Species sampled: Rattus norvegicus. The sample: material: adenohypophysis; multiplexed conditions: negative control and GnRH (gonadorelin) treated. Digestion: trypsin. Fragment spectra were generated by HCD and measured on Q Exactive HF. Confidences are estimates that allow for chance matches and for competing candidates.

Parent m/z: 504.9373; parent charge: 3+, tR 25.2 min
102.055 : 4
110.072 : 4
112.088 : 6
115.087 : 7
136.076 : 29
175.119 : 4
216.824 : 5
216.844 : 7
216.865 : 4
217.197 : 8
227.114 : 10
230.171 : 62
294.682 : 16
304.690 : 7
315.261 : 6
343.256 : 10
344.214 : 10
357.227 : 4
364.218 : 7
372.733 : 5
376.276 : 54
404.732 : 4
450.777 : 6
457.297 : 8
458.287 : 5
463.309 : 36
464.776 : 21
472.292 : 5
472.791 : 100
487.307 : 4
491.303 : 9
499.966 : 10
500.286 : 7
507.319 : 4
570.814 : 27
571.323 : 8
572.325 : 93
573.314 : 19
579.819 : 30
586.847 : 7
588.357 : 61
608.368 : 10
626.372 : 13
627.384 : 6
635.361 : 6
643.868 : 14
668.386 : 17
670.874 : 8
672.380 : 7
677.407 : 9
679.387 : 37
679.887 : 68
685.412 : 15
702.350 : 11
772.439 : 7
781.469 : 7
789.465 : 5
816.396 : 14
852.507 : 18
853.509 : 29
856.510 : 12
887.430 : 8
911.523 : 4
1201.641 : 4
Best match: (+229.16)-DIDENAYSK(+229.16) (98%)
Mods: a TMT 6/10/11-plex tag on the N-terminus and a TMT 6/10/11-plex tag on K9
Monoisotopic mass: 1511.7873 Da
Error: +1.8 ppm
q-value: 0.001
Species: Rattus norvegicus
Neutral mass: 1511.790 Da
Assigned peaks:
- tag ion, 230.171
- y1, 376.276
- y2, 463.309
- immonium Y, 136.076
- b3, 573.314
- b5, 816.396
- y3, 626.372
- b4, 702.350
- y3-H2O, 608.368
- b6, 887.430
- y3-H2O 2+, 304.690
- b2, 458.287
- immonium E, 102.055